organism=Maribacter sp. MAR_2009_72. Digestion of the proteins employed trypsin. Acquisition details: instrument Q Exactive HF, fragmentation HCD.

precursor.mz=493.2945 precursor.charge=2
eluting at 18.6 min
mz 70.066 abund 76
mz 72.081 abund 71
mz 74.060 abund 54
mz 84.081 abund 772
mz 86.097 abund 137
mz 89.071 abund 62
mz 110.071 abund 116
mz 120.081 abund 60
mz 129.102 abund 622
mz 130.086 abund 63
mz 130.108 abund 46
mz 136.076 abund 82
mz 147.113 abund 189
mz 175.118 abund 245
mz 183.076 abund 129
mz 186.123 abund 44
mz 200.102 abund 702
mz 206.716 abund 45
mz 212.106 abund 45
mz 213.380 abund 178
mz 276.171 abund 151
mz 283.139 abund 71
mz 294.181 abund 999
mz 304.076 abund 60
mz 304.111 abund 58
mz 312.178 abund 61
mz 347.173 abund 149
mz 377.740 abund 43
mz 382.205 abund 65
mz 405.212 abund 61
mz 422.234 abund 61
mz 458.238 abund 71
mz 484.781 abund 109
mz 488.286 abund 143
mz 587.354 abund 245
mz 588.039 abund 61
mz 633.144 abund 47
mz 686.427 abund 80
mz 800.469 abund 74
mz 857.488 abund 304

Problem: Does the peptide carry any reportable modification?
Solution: Modifications to report: none.

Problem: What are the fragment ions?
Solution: y1 +R = 175.12, y4 +EAI = 488.29, y5 +V = 587.35, y5^2 = 294.18, y6 +V = 686.43, y7 +N = 800.47, y8 +G = 857.49, b2 +KG = 186.12, b3-NH3 = 283.14, b4-NH3 = 382.21, p-NH3^2 = 484.78, imm. V = 72.08, imm. K-NH3 = 84.08, imm. L/I = 86.10

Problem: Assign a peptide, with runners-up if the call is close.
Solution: KGNVVEAIR [secure]

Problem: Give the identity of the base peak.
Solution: The signal at m/z 294.181 corresponds to y5^2, namely the last 5 residues (VEAIR), charge 2+.

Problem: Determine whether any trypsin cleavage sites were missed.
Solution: The sequence shows 1: after K1.

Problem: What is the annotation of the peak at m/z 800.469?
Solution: m/z 800.469 = y7; the last 7 residues (NVVEAIR), charge 1+.